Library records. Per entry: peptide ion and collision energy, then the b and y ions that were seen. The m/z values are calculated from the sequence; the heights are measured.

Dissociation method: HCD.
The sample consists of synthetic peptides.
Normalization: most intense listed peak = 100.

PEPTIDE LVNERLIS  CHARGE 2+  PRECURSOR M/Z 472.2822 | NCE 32
106.050,"4" <y(1)>
213.160,"14" <b(2)>
219.134,"2" <y(2)>
306.677,"3" <b(5)^2>
488.319,"5" <y(4)>
612.346,"13" <b(5)>
617.362,"9" <y(5)>
725.430,"14" <b(6)>
731.405,"100" <y(6)>
830.473,"23" <y(7)>
838.515,"2" <b(7)>

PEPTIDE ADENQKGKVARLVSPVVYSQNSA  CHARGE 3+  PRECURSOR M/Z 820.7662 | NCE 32
177.087,"15" <y(2)>
187.071,"7" <b(2)>
291.130,"10" <y(3)>
316.114,"3" <b(3)>
419.188,"4" <y(4)>
430.157,"5" <b(4)>
506.221,"5" <y(5)>
558.215,"6" <b(5)>
599.320,"4" <b(11)^2>
669.284,"11" <y(6)>
705.397,"14" <b(13)^2>
748.913,"18" <b(14)^2>
797.439,"4" <b(15)^2>
846.973,"81" <b(16)^2>
871.427,"4" <b(8)>
887.994,"6" <y(17)^2>
896.507,"100" <b(17)^2>
970.495,"3" <b(9)>
978.039,"27" <b(18)^2>
1021.555,"17" <b(19)^2>
1085.584,"14" <b(20)^2>
1142.606,"3" <b(21)^2>

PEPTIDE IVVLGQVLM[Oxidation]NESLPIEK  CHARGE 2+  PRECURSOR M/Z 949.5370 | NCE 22
147.113,"4" <y(1)>
213.160,"9" <b(2)>
276.155,"10" <y(2)>
312.228,"18" <b(3)>
389.239,"2" <y(3)>
425.312,"7" <b(4)>
482.334,"4" <b(5)>
486.292,"100" <y(4)>
599.376,"7" <y(5)>
610.392,"10" <b(6)>
686.408,"6" <y(6)>
708.874,"1" <y(12)^2>
709.461,"15" <b(7)>
737.385,"3" <y(13)^2>
793.927,"14" <y(14)^2>
815.451,"3" <y(7)>
822.545,"6" <b(8)>
843.461,"15" <y(15)^2>
929.494,"7" <y(8)>
969.580,"5" <b(9)>
1076.529,"10" <y(9)>
1083.623,"3" <b(10)>
1189.613,"25" <y(10)>
1212.666,"7" <b(11)>
1288.682,"10" <y(11)>
1299.698,"6" <b(12)>
1412.782,"20" <b(13)>
1416.740,"5" <y(12)>
1473.762,"16" <y(13)>
1586.846,"3" <y(14)>
1622.919,"2" <b(15)>
1685.914,"1" <y(15)>
1751.961,"1" <b(16)>

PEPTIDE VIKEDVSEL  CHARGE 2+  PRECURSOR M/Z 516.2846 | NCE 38
132.102,"100" <y(1)>
213.160,"20" <b(2)>
261.145,"4" <y(2)>
293.166,"3" <b(5)^2>
341.255,"5" <b(3)>
348.177,"4" <y(3)>
470.297,"14" <b(4)>
585.324,"30" <b(5)>
684.393,"9" <b(6)>
771.425,"5" <b(7)>
819.409,"19" <y(7)>
900.467,"2" <b(8)>
932.494,"3" <y(8)>

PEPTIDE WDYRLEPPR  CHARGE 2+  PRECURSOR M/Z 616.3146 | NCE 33
175.119,"8" <y(1)>
272.172,"1" <y(2)>
302.114,"2" <b(2)>
369.224,"26" <y(3)>
465.761,"100" <y(7)^2>
498.267,"2" <y(4)>
611.351,"5" <y(5)>
621.278,"2" <b(4)>
863.405,"13" <b(6)>